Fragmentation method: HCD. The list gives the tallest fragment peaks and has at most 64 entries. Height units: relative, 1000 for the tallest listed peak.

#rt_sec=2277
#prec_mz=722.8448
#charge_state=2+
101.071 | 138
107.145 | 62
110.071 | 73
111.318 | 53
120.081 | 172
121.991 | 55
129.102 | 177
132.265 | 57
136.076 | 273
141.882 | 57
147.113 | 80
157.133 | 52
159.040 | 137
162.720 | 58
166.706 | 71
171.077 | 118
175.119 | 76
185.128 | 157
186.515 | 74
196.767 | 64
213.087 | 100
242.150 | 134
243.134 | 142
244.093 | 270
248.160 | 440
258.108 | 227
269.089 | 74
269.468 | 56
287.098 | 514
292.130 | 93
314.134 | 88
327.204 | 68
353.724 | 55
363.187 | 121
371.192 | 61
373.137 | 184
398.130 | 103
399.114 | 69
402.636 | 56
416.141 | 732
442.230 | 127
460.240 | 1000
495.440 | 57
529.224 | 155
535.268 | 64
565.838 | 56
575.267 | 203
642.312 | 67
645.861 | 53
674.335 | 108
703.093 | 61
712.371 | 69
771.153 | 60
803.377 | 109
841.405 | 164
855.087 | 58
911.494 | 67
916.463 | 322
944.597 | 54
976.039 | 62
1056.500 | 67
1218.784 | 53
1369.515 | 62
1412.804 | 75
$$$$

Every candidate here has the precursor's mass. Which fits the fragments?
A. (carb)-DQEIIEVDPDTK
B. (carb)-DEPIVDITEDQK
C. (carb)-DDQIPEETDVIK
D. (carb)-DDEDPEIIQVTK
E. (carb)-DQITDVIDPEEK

Best fit: A

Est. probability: 0.99
Interpreted peaks: y4 460.240, b3 416.141, b2 287.098, y2 248.160, y8 916.463, internal QE 258.108, y5 575.267, y1-H2O 129.102, b4 529.224, internal EI 243.134, immonium Q 101.071, b1 159.040, y4-H2O 442.230, y3 363.187, y7 803.377, y6 674.335, b3-H2O 398.130, internal DP 213.087, internal PDT 314.134, y1 147.113, b2-H2O 269.089, b3-NH3 399.114, b5 642.312, internal QEI 371.192